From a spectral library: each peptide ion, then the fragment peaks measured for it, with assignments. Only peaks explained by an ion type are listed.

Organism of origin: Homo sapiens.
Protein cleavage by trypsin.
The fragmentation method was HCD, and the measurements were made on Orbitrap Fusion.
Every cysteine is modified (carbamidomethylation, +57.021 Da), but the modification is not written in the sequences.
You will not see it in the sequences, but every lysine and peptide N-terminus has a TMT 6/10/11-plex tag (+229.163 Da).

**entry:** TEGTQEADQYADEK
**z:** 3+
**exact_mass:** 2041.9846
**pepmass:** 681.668
136.075(887) immonium Y
141.066(83) int(GT-18)
159.076(65) int(GT)
187.071(151) int(EG)
207.112(71) int(YA-28)
230.170(462) whole tag
235.108(46) int(YA)
244.093(203) int(DQ)
258.108(106) int(QE)
315.129(71) int(ADQ)
331.216(86) b1
376.275(575) y1
460.259(207) b2
487.307(132) y2-18
505.317(778) y2
517.281(291) b3
590.333(147) a4
600.318(294) b4-18
602.333(69) y3-18
618.329(607) b4
620.343(869) y3
673.375(82) y4-18
691.381(1000) y4
718.391(128) a5
728.375(78) b5-18
746.387(745) b5
847.436(151) a6
854.445(402) y5
858.405(76) b6-17
875.431(571) b6
946.466(252) b7
965.478(107) y6-17
1043.479(44) b8-18
1061.495(473) b8
1097.538(60) y7
1161.551(59) a9
1189.550(225) b9
Confidence: confident, 99%

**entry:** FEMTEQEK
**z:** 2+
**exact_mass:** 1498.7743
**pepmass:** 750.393
230.170(1000) whole tag
349.244(102) a1
376.275(287) y1
377.232(117) b1
478.286(75) a2
505.318(75) y2
506.279(224) b2
616.349(41) y3-17
633.378(119) y3
738.368(106) b4
741.396(72) precursor-18(2+)
762.420(121) y4
839.410(46) a5
863.463(85) y5
867.405(113) b5
994.511(84) y6
995.469(102) b6
1123.543(110) y7
1124.521(114) b7
Confidence: confident, 99%

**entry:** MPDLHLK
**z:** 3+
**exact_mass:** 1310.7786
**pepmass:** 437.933
230.169(1000) whole tag
313.711(289) y3(2+)
333.214(86) a1
361.209(296) b1
376.274(770) y1
412.222(68) b5(2+)
489.359(614) y2
573.286(565) b3
626.415(66) y3
686.369(284) b4
Confidence: confident, 98%

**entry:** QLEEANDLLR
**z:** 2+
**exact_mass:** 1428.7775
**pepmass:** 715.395
158.092(81) y1-17
175.118(717) y1
230.169(1000) whole tag
271.175(119) y2-17
288.200(70) y2
330.233(215) a1
358.229(306) b1
401.286(460) y3
471.310(151) b2
600.351(175) b3
683.389(146) y6-18
701.387(174) y6
729.395(212) b4
800.435(144) b5
830.443(148) y7
1029.499(445) b7
1072.560(155) y9
1142.583(82) b8
Confidence: confident, 99%

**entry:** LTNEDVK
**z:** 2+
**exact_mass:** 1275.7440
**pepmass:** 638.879
230.170(1000) whole tag
315.260(71) a1
343.255(74) b1
376.274(340) y1
426.291(37) b2-18
444.304(33) b2
475.351(112) y2
590.366(54) y3
630.363(58) precursor-17(2+)
802.422(150) b5
833.455(29) y5
901.489(40) b6
934.496(67) y6
Confidence: confident, 98%